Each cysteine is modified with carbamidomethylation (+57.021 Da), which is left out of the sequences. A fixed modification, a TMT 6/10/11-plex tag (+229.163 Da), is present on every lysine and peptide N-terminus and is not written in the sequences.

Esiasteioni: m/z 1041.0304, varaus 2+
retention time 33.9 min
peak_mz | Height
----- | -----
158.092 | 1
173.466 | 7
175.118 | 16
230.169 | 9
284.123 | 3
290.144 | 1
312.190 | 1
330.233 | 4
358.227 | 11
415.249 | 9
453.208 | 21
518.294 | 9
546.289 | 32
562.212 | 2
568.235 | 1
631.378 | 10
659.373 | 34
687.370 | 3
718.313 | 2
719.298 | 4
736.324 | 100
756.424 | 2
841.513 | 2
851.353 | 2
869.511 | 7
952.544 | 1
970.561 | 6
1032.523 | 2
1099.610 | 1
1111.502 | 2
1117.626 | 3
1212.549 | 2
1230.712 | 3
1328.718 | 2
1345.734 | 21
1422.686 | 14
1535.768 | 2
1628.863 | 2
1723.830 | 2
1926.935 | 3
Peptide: QGMLPLTFIDPADYDR
ID confidence: 99%
Calculated monoisotopic mass: 2080.0502 Da; Error: -1.9 ppm; Matched intensity: 97%; Backbone bonds with an ion: 14 of 15; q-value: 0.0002; Protein's organism: Chaetomium thermophilum
Ion assignments: 158.092 y1-NH3+, 175.118 y1+, 230.169 cleaved tag, 284.123 internal DPA, 290.144 y2+, 312.190 internal PLT, 330.233 a1+, 358.227 b1+, 415.249 b2+, 453.208 y3+, 518.294 a3+, 546.289 b3+, 562.212 internal PADYD, 568.235 y4+, 631.378 a4+, 659.373 b4+, 687.370 internal PLTFID, 718.313 y6-H2O+, 719.298 y6-NH3+, 736.324 y6+, 756.424 b5+, 841.513 a6+, 851.353 y7+, 869.511 b6+, 952.544 b7-H2O+, 970.561 b7+, 1032.523 precursor-NH3++, 1099.610 b8-H2O+, 1111.502 y9+, 1117.626 b8+, 1212.549 y10+, 1230.712 b9+, 1328.718 b10-NH3+, 1345.734 b10+, 1422.686 y12+, 1535.768 y13+, 1628.863 b13+, 1723.830 y15+

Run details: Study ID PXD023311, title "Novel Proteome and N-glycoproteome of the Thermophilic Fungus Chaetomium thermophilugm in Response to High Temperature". The material is from Thermochaetoides thermophila. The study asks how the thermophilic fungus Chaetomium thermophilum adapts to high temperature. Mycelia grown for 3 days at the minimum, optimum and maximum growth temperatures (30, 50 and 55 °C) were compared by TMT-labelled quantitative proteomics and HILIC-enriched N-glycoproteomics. The sample: strain: CGMCC 3.17990; material: mycelium; medium: CCM medium; time: 3 days growth; temperature: 30, 50 and 55 °C mixed in one TMT set; fraction: 3. The digest was prepared with trypsin. Precursors were fragmented using HCD; instrument: Q Exactive Plus.